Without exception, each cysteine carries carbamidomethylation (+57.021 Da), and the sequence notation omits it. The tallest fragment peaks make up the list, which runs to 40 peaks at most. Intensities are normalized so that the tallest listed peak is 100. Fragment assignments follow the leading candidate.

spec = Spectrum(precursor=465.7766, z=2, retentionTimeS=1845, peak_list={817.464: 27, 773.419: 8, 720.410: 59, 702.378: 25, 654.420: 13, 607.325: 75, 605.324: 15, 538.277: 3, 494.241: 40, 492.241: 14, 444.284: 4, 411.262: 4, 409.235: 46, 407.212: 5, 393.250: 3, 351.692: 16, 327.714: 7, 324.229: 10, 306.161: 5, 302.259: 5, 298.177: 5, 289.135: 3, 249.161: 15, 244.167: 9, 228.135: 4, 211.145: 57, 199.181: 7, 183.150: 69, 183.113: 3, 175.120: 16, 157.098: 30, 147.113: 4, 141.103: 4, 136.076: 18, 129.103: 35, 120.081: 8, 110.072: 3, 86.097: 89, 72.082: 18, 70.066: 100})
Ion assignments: y1+ at 175.120; y2+ at 306.161; y3+ at 407.212; y4+ at 494.241; y5+ at 607.325; y6+ at 720.410; y7+ at 817.464; y7++ at 409.235; b2+ at 211.145; b3+ at 324.229; y2-NH3+ at 289.135; a2+ at 183.150; internal PLLS at 411.262; immonium P at 70.066; immonium L/I at 86.097
Suggested sequence: LPLLSTMR
Estimated confidence: high, 99%
Modifications: none
Molecular formula: C41H75N11O11S
Calculated monoisotopic mass: 929.5368 Da
Mass error: +2.0 ppm
Bonds covered: 7 of 7

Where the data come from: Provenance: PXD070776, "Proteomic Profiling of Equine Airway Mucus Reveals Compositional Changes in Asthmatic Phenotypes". The sample is from Equus caballus. Recorded for this sample: material: airway mucus from bronchoalveolar lavage fluid; extract: Alcian Blue precipitated mucus pellet, FASP tryptic digest. Digestion was done with trypsin. Fragmentation was carried out by HCD, with Q Exactive HF as the instrument.